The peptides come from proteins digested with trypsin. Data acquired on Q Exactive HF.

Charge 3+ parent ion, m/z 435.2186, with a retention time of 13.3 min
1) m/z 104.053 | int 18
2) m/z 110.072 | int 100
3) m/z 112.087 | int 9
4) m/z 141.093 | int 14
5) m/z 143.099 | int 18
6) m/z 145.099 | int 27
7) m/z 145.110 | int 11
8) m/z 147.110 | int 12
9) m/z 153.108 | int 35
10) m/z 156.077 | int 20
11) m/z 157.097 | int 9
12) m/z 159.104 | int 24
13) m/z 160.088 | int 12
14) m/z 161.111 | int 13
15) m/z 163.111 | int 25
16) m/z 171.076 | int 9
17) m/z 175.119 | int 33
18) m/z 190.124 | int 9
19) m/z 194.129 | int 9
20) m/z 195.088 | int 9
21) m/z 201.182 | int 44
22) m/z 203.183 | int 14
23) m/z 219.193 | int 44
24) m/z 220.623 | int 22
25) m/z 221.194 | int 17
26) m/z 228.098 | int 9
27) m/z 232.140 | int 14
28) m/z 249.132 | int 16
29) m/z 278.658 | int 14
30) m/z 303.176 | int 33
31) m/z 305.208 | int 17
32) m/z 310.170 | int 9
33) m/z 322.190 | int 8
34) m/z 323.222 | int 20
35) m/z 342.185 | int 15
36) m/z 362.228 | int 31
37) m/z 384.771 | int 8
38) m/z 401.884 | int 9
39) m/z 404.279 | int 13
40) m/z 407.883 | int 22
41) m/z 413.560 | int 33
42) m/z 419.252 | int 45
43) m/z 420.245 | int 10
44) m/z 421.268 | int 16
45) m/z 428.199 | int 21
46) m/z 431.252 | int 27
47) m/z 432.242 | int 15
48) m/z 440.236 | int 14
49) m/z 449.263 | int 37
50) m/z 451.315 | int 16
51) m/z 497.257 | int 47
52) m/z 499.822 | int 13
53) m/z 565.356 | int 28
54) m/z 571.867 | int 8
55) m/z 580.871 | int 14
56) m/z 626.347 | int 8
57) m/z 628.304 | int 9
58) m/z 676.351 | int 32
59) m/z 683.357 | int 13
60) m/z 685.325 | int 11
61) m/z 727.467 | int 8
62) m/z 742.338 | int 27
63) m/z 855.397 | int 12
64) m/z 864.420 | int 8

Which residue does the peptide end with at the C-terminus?
R (arginine).

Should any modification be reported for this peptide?
Yes: an iTRAQ 8-plex tag on the N-terminus and oxidation on P3.

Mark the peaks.
175.119 [y(1)], 232.140 [y(2)], 303.176 [y(3)], 440.236 [y(4)], 220.623 [y(4)^2+], 497.257 [y(5)], 249.132 [y(5)^2+], 628.304 [y(6)], 685.325 [y(7)], 742.338 [y(8)], 855.397 [y(9)], 428.199 [y(9)^2+], 362.228 [b(1)], 449.263 [b(2)], 676.351 [b(5)], 864.420 [b(7)], 431.252 [b(2)-18], 421.268 [a(2)], 171.076 [int P(+15.99)G], 195.088 [int GH], 228.098 [int P(+15.99)GG], 104.053 [imm(M)], 110.072 [imm(H)], 112.087 [imm(R-17)]

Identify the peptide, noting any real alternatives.
* (+304.21)-GSP(+15.99)GGMGHAGR [0.98]

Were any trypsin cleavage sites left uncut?
There are none.

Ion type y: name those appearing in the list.
y1, y2, y3, y4, y5, y6, y7, y8 and y9.